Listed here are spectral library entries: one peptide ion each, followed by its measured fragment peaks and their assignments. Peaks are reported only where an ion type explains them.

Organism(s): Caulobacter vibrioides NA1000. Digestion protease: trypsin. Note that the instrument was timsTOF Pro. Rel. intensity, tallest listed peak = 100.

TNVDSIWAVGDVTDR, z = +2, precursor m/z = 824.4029
216.097 9 b2
315.163 10 b3
391.195 11 y3
413.164 8 b4-NH3
430.193 21 b4
490.264 16 y4
499.215 17 b5-H2O
500.196 9 b5-NH3
517.223 18 b5
602.314 13 a6
605.289 14 y5
612.295 37 b6-H2O
613.275 11 b6-NH3
630.308 24 b6
662.310 93 y6
761.378 54 y7
798.372 11 b7-H2O
815.390 15 prec-H2O 2+
832.415 67 y8
869.416 9 b8-H2O
887.427 14 b8
986.494 10 b9
1018.494 100 y9
1131.575 18 y10
1333.644 6 y12
1647.799 18 prec
Conf.: 0.99

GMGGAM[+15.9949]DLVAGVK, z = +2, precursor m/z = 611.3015
303.203 12 y3
333.121 5 int. GGAM[+15.9949]
346.153 7 a5
374.148 6 b5
374.239 41 y4
376.156 5 int. M[+15.9949]DL
473.308 44 y5
508.269 6 y11-H2O 2+
582.791 21 y12 2+
586.392 22 y6
602.302 8 prec-H2O 2+
618.197 8 b7-H2O
701.420 68 y7
749.290 8 b8
784.451 34 y8-CH4SO
848.453 68 y8
855.489 5 y9-CH4SO
902.469 5 y9-NH3
912.513 10 y10-CH4SO
919.411 8 b10
919.492 24 y9
958.504 5 y10-H2O
969.536 18 y11-CH4SO
976.511 23 y10
1033.537 100 y11
1221.603 15 prec
Conf.: 0.99

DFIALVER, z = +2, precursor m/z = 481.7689
229.120 1 int. VE
235.107 18 a2
263.102 13 b2
304.163 2 y2
358.176 2 b3-H2O
376.182 6 b3
386.207 4 y3-NH3
403.226 13 y3
447.224 2 b4
499.287 3 y4-NH3
516.314 31 y4
570.324 2 y5-NH3
587.351 100 y5
700.433 38 y6
Conf.: 0.99

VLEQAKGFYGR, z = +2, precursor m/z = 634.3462
232.138 16 y2
314.206 14 a3
455.240 15 y8-NH3 2+
463.746 34 y8 2+
519.265 22 y9-H2O 2+
519.759 20 y9-NH3 2+
584.816 21 y10 2+
599.296 56 y5
727.385 57 y6
798.424 84 y7
926.481 20 y8
1055.527 100 y9
Conf.: 0.99